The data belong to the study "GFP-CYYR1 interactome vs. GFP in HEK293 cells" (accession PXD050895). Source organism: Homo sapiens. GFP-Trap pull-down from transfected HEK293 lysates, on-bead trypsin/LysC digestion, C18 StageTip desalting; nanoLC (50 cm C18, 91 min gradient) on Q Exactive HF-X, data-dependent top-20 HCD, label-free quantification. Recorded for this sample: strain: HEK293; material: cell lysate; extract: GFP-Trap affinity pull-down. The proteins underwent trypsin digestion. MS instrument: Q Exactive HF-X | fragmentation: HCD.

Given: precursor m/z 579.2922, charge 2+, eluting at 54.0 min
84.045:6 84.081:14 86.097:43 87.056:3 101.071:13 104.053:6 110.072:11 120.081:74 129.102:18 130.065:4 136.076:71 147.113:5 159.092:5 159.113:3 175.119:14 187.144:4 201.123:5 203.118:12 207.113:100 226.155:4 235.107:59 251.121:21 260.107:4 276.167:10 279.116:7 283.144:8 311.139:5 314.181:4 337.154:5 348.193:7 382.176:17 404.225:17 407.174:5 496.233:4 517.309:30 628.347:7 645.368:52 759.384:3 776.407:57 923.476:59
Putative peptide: AYFMQLQTR (prob. 99%)
Mods: none; Formula: C52H80N14O14S; Precursor error: -0.1 ppm; Explained intensity: 87%; Cleavages seen: 7 of 8; Protein: DNA-directed RNA polymerase III subunit RPC10 (POLR3K, Q9Y2Y1); Position in protein: 77-85; Species: Homo sapiens; Observed mass: 1156.570 Da; Order taken from the database: A1-Y2
Ions assigned:
84.05,imm. Q-NH3
86.10,imm. L/I
101.07,imm. Q
104.05,imm. M
120.08,imm. F
136.08,imm. Y
175.12,y1
207.11,a2
235.11,b2
251.12,FM-CO internal
260.11,MQ internal
276.17,y2
279.12,FM internal
283.14,YF-CO internal
311.14,YF internal
314.18,y5-H2O^2
382.18,b3
404.23,y3
407.17,FMQ internal
517.31,y4
628.35,y5-NH3
645.37,y5
759.38,y6-NH3
776.41,y6
923.48,y7